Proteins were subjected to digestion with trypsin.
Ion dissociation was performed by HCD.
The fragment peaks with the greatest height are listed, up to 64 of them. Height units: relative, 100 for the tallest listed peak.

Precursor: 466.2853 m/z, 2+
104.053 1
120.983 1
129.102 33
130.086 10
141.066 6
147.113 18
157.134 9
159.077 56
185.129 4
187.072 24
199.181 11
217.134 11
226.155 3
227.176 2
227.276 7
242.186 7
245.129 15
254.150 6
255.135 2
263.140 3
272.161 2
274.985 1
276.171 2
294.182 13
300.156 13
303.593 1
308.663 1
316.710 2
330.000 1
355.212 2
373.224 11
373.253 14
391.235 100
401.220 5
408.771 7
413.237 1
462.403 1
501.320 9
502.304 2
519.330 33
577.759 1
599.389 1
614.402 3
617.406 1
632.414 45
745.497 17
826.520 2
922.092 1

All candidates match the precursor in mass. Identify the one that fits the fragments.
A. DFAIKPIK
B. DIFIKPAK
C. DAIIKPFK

C - DAIIKPFK. Per candidate, the matched b and y ions number 2 for A, 2 for B and 12 for C.

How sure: firm
Peak assignments: 147.113: y1 | 294.182: y2 | 391.235: y3 | 519.330: y4 | 632.414: y5 | 316.710: y5^2+ | 745.497: y6 | 373.253: y6^2+ | 408.771: y7^2+ | 187.072: b2 | 300.156: b3 | 413.237: b4 | 129.102: y1-18 | 130.086: y1-17 | 276.171: y2-18 | 373.224: y3-18 | 501.320: y4-18 | 502.304: y4-17 | 159.077: a2 | 272.161: a3 | 157.134: int. AI-28 | 185.129: int. AI | 199.181: int. II-28 | 217.134: int. PF-28 | 226.155: int. KP | 227.176: int. II | 242.186: int. IK | 245.129: int. PF